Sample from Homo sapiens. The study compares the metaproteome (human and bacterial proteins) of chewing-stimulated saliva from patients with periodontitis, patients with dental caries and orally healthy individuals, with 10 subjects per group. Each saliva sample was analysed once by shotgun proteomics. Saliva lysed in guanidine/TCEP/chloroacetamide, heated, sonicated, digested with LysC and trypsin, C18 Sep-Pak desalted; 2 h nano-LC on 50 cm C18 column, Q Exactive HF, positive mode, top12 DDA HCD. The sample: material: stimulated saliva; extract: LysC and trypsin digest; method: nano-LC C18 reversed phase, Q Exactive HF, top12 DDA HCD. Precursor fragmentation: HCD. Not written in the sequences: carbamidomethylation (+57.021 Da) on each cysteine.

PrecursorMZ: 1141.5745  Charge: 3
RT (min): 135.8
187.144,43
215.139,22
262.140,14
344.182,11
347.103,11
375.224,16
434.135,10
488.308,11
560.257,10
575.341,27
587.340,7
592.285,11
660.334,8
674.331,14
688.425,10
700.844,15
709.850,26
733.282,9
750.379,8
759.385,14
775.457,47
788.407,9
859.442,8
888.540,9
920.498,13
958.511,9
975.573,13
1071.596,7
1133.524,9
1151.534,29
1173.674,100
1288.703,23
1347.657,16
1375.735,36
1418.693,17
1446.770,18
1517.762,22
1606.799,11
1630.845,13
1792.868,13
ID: TIETDPQTHQPVAVLGECASDPTSISLSLLDK
Posterior probability: 99%
Mods: only the fixed ones
Explained intensity: 91%
Protein match: BPI fold-containing family A member 2 (BPIFA2, Q96DR5)
Taxon: Homo sapiens
Measured neutral mass: 3421.702 Da
Order not shown by the fragments: T1-I2, T4-D5, P6-Q10, P11-V12, G16-E17, P22-T23, D31-K32
Assignments: 187.144 (a2); 215.139 (b2); 262.140 (y2); 344.182 (b3); 347.103 (int GEC); 375.224 (y3); 434.135 (int CASD); 488.308 (y4); 560.257 (b5); 575.341 (y5); 587.340 (y11^2); 592.285 (int PQTHQ); 674.331 (b12^2); 688.425 (y6); 700.844 (b13-H2O^2); 709.850 (b13^2); 750.379 (b14-H2O^2); 759.385 (b14^2); 775.457 (y7); 888.540 (y8); 975.573 (y9); 1133.524 (b10-H2O); 1151.534 (b10); 1173.674 (y11); 1288.703 (y12); 1347.657 (b12); 1375.735 (y13); 1418.693 (b13); 1446.770 (y14); 1517.762 (b14); 1606.799 (y15); 1630.845 (b15); 1792.868 (y17)